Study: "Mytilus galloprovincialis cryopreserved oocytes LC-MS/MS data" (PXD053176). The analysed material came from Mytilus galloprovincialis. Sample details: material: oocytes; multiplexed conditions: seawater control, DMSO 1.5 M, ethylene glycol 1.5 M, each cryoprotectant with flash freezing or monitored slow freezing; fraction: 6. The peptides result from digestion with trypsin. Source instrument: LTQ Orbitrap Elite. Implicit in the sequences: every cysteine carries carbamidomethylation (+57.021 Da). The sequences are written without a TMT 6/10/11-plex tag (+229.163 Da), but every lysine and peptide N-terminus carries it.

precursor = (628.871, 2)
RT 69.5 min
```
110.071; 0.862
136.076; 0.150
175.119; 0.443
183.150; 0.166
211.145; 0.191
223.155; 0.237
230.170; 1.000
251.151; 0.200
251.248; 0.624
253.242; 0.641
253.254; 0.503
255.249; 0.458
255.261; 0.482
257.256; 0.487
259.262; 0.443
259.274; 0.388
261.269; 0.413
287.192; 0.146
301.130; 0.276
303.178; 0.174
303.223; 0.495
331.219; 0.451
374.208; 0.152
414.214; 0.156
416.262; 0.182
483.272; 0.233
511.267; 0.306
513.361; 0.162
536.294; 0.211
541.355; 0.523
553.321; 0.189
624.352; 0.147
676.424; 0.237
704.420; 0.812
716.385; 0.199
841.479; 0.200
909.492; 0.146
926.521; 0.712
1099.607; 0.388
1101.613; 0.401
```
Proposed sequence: TPLYHIQR
Match confidence: 99%
Other contenders: none close
Elemental formula: C55[13C]4H94N15[15N]O14
Explained intensity: 62%
Backbone bonds with an ion: 6 of 7
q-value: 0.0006
Order not shown by the fragments: P2-L3
Assigned peaks: immonium H = 110.071 | immonium Y = 136.076 | y1 = 175.119 | internal PL-CO = 183.150 | internal PL = 211.145 | internal HI-CO = 223.155 | cleaved tag = 230.170 | internal HI = 251.151 | internal YH = 301.130 | y2 = 303.178 | a1 = 303.223 | b1 = 331.219 | internal PLY = 374.208 | internal LYH = 414.214 | y3 = 416.262 | internal PLYH = 511.267 | a3 = 513.361 | y4-NH3 = 536.294 | b3 = 541.355 | y4 = 553.321 | internal PLYHI = 624.352 | a4 = 676.424 | b4 = 704.420 | y5 = 716.385 | b5 = 841.479 | y7-NH3 = 909.492 | y7 = 926.521